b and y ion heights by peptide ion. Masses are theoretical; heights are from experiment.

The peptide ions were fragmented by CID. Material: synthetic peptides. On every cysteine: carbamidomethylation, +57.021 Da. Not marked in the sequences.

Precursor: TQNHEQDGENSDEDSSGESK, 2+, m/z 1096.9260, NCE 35
#1 344.156	10 (b3)
#2 363.187	30 (y3)
#3 420.209	30 (y4)
#4 481.215	80 (b4)
#5 507.241	90 (y5)
#6 594.273	430 (y6)
#7 610.258	190 (b5)
#8 709.300	120 (y7)
#9 728.271	20 (y14^2)
#10 738.317	180 (b6)
#11 792.301	70 (y15^2)
#12 800.293	30 (b14^2)
#13 838.342	340 (y8)
#14 843.809	20 (b15^2)
#15 853.344	699 (b7)
#16 910.365	50 (b8)
#17 915.836	10 (b17^2)
#18 925.351	240 (y17^2)
#19 953.369	100 (y9)
#20 980.357	50 (b18^2)
#21 982.373	340 (y18^2)
#22 1023.873	50 (b19^2)
#23 1039.408	280 (b9)
#24 1040.401	320 (y10)
#25 1046.402	20 (y19^2)
#26 1153.450	130 (b10)
#27 1154.444	330 (y11)
#28 1240.483	100 (b11)
#29 1283.487	50 (y12)
#30 1340.508	999 (y13)
#31 1355.509	310 (b12)
#32 1455.535	300 (y14)
#33 1484.552	130 (b13)
#34 1583.594	140 (y15)
#35 1599.579	410 (b14)
#36 1686.611	30 (b15)
#37 1712.637	150 (y16)
#38 1773.643	40 (b16)
#39 1830.665	20 (b17)
#40 1849.695	40 (y17)
#41 1959.707	130 (b18)

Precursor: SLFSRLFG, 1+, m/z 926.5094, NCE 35
#1 348.192	120 (b3)
#2 435.224	80 (b4)
#3 492.293	80 (y4)
#4 579.325	140 (y5)
#5 591.325	999 (b5)
#6 704.409	250 (b6)
#7 726.393	150 (y6)
#8 839.477	40 (y7)
#9 851.477	500 (b7)

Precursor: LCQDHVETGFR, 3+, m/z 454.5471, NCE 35
#1 240.632	20 (y4^2)
#2 274.122	170 (b2)
#3 322.187	10 (y2)
#4 327.637	90 (b5^2)
#5 354.687	30 (y6^2)
#6 377.171	80 (b6^2)
#7 379.209	50 (y3)
#8 402.181	10 (b3)
#9 423.217	80 (y7^2)
#10 441.692	50 (b7^2)
#11 480.257	230 (y4)
#12 492.216	20 (b8^2)
#13 517.208	20 (b4)
#14 544.760	400 (y9^2)
#15 609.299	230 (y5)
#16 624.775	999 (y10^2)
#17 654.266	80 (b5)
#18 708.367	60 (y6)
#19 845.426	10 (y7)

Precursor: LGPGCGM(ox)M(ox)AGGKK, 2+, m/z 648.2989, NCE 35
#1 325.187	10 (b4)
#2 332.229	10 (y3)
#3 389.251	40 (y4)
#4 460.288	40 (y5)
#5 485.218	30 (b5)
#6 486.209	20 (y9^2)
#7 563.246	999 (y11^2)
#8 575.246	50 (b12^2)
#9 591.757	270 (y12^2)
#10 607.323	190 (y6)
#11 754.359	20 (y7)
#12 811.380	80 (y8)
#13 907.347	40 (b9)
#14 964.369	20 (b10)
#15 971.411	40 (y9)
#16 1021.390	20 (b11)
#17 1028.432	30 (y10)
#18 1125.485	10 (y11)
#19 1149.485	50 (b12)

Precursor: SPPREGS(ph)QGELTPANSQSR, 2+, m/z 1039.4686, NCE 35
#1 438.246	20 (b4)
#2 477.242	20 (y4)
#3 567.289	20 (b5)
#4 580.289	30 (y11^2)
#5 591.284	20 (y5)
#6 624.310	20 (b6)
#7 662.322	10 (y6)
#8 708.811	20 (b13^2)
#9 727.817	30 (y13^2)
#10 744.330	20 (b14^2)
#11 756.328	20 (y14^2)
#12 759.374	330 (y7)
#13 791.308	20 (b7)
#14 844.867	10 (b16^2)
#15 860.422	140 (y8)
#16 898.900	769 (y16^2)
#17 908.897	40 (b17^2)
#18 919.367	40 (b8)
#19 947.426	999 (y17^2)
#20 952.413	20 (b18^2)
#21 973.506	160 (y9)
#22 976.388	50 (b9)
#23 995.953	30 (y18^2)
#24 1102.549	20 (y10)
#25 1105.431	60 (b10)
#26 1159.570	60 (y11)
#27 1218.515	50 (b11)
#28 1287.629	90 (y12)
#29 1319.563	40 (b12)
#30 1454.627	20 (y13)
#31 1487.653	20 (b14)
#32 1511.649	20 (y14)
#33 1601.696	10 (b15)
#34 1796.792	70 (y16)

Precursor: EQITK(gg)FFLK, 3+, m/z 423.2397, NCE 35
#1 130.602	10 (y2^2)
#2 147.113	50 (y1)
#3 204.136	20 (y3^2)
#4 258.108	20 (b2)
#5 260.197	130 (y2)
#6 277.670	80 (y4^2)
#7 357.693	10 (b5^2)
#8 371.193	20 (b3)
#9 398.739	999 (y5^2)
#10 407.265	410 (y3)
#11 449.263	729 (y6^2)
#12 472.240	40 (b4)
#13 504.761	10 (b7^2)
#14 505.805	330 (y7^2)
#15 554.334	789 (y4)
#16 561.303	30 (b8^2)

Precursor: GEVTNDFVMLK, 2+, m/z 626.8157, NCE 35
#1 187.071	70 (b2)
#2 260.197	150 (y2)
#3 286.140	160 (b3)
#4 387.187	140 (b4)
#5 391.237	509 (y3)
#6 484.250	50 (y8^2)
#7 490.306	210 (y4)
#8 501.230	70 (b5)
#9 533.784	999 (y9^2)
#10 598.305	589 (y10^2)
#11 616.257	90 (b6)
#12 637.374	140 (y5)
#13 752.401	190 (y6)
#14 763.326	70 (b7)
#15 862.394	250 (b8)
#16 866.444	420 (y7)
#17 967.492	779 (y8)
#18 993.435	120 (b9)
#19 1066.560	220 (y9)
#20 1106.519	270 (b10)

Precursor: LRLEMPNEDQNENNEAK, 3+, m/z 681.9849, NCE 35
#1 218.150	70 (y2)
#2 270.192	30 (b2)
#3 347.193	50 (y3)
#4 370.710	30 (b6^2)
#5 383.277	20 (b3)
#6 409.686	40 (y7^2)
#7 427.731	40 (b7^2)
#8 461.235	90 (y4)
#9 473.715	120 (y8^2)
#10 492.253	300 (b8^2)
#11 512.319	200 (b4)
#12 531.228	110 (y9^2)
#13 549.766	290 (b9^2)
#14 575.278	310 (y5)
#15 595.750	40 (y10^2)
#16 613.795	519 (b10^2)
#17 643.360	999 (b5)
#18 652.771	20 (y11^2)
#19 670.817	899 (b11^2)
#20 701.297	739 (y12^2)
#21 704.321	330 (y6)
#22 735.338	340 (b12^2)
#23 740.412	10 (b6)
#24 766.818	170 (y13^2)
#25 792.360	80 (b13^2)
#26 818.364	470 (y7)
#27 831.339	20 (y14^2)
#28 849.381	150 (b14^2)
#29 854.455	140 (b7)
#30 887.881	60 (y15^2)
#31 913.902	430 (b15^2)
#32 946.422	140 (y8)
#33 949.421	360 (b16^2)
#34 965.932	240 (y16^2)
#35 983.498	140 (b8)
#36 1061.449	140 (y9)
#37 1098.525	100 (b9)
#38 1190.492	30 (y10)
#39 1226.583	30 (b10)

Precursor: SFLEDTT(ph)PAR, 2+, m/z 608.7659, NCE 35
#1 175.119	40 (y1)
#2 235.108	300 (b2)
#3 246.156	20 (y2)
#4 343.209	549 (y3)
#5 348.192	260 (b3)
#6 435.174	30 (y7^2)
#7 477.234	360 (b4)
#8 491.716	999 (y8^2)
#9 524.223	30 (y4)
#10 565.250	80 (y9^2)
#11 592.261	190 (b5)
#12 625.271	80 (y5)
#13 740.297	460 (y6)
#14 869.340	420 (y7)
#15 874.323	50 (b7)
#16 982.424	400 (y8)
#17 1042.413	30 (b9)